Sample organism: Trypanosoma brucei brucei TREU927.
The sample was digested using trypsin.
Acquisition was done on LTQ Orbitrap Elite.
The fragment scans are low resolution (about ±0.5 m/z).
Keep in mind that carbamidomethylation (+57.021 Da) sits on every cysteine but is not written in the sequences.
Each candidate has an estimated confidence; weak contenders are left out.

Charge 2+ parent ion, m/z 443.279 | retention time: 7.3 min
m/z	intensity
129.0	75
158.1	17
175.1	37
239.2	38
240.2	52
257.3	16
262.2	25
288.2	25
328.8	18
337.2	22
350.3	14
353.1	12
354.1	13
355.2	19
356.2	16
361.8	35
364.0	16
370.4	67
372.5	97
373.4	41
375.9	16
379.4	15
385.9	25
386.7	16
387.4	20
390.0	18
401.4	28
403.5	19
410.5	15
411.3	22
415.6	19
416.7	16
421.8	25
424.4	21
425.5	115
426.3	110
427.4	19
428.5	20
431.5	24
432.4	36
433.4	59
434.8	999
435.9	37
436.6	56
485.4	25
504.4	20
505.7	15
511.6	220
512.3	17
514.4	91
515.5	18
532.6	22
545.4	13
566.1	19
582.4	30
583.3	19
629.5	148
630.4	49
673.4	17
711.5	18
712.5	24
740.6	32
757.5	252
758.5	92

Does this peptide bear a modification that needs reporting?
No.

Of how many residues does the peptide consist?
The peptide is 7 residues long.

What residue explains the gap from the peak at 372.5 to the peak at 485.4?
Observed difference: 112.9. Matching residue: leucine or isoleucine (L/I). Residue mass: 113.1.

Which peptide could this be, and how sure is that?
KQDILLR
Estimated confidence: near certain, 99%

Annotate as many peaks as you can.
175.1 = y1, 239.2 = b2-18, 240.2 = b2-17, 288.2 = y2, 372.5 = b3, 401.4 = y3, 485.4 = b4, 514.4 = y4, 515.5 = y4 iso1, 629.5 = y5, 630.4 = y5 iso1, 740.6 = y6-17, 757.5 = y6, 758.5 = y6 iso1